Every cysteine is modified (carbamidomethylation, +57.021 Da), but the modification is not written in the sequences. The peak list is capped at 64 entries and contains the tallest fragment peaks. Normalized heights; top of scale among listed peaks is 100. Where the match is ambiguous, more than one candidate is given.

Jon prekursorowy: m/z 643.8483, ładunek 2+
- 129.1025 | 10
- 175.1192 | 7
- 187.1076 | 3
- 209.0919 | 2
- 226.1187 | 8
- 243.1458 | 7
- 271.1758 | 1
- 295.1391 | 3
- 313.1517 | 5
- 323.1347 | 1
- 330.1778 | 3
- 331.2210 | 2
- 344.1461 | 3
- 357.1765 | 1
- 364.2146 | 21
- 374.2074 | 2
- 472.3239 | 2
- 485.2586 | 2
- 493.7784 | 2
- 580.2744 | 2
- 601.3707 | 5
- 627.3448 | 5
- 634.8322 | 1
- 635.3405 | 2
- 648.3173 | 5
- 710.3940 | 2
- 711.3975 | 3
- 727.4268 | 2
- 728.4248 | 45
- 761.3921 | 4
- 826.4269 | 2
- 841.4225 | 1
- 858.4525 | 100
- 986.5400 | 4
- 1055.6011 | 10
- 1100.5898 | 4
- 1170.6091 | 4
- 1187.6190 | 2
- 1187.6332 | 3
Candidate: VSNKPIYFYR, 0.99
Monoisotopic mass: 1285.6819 Da | Explained intensity: 52% | Protein match: Juvenile hormone esterase-like isoform X1 (LOC113498447, A0A7E5W0T6) | Position in protein: 412-421 | Order not shown by the fragments: F8-Y9
Matched peaks: y6 858.4525 | y1 175.1192 | NK internal 243.1458 | y4 648.3173 | y7 986.5400 | y8 1100.5898 | y5 761.3921 | y9-NH3 1170.6091 | SNK internal 330.1778 | b2 187.1076 | y7(2+) 493.7784 | y9 1187.6190 | PIY internal 374.2074 | prec-NH3(2+) 635.3405 | y3 485.2586 | y6-NH3 841.4225

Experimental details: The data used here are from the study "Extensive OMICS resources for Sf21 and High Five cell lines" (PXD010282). The study's record names Spodoptera frugiperda and Trichoplusia ni. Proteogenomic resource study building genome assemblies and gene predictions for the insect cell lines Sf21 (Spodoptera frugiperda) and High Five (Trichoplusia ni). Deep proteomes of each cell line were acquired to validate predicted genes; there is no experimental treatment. Recorded for this sample: strain: High Five; material: cells; extract: tryptic peptides, high pH reversed-phase prefractionated; method: MaxQuant Andromeda peak list, HCD FTMS. Protease for the digest: trypsin. Fragment peaks have been charge-reduced to 1+ wherever their charge could be determined.